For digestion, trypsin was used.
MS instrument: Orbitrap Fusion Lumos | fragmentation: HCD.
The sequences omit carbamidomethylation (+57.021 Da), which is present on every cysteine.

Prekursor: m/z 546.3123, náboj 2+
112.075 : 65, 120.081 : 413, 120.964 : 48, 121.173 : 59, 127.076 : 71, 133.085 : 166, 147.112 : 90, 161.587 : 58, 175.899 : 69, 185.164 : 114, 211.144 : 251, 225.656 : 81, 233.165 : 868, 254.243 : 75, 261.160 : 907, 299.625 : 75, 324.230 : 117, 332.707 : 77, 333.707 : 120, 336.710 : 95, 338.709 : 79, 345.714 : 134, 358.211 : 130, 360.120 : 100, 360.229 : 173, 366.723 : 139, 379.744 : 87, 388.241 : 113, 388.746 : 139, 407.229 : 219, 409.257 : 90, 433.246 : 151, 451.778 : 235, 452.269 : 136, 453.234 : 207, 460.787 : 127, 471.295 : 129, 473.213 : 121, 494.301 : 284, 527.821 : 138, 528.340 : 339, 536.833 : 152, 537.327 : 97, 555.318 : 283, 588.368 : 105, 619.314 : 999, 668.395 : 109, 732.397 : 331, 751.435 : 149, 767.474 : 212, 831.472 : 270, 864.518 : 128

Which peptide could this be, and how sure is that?
FLVIPDM(+15.99)LK
Match confidence: 95%

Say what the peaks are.
619.31  y5
261.16  b2
233.17  a2
120.08  Imm-F
732.40  y6
555.32  y5-CH4SO
831.47  y7
211.14  int(IP)
407.23  y3
360.23  b3
668.40  y6-CH4SO
360.12  int(PDM(+15.99))
147.11  y1

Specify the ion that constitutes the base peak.
What appears at m/z 619.314 is y5, namely the last 5 residues (PDMLK), charge 1+.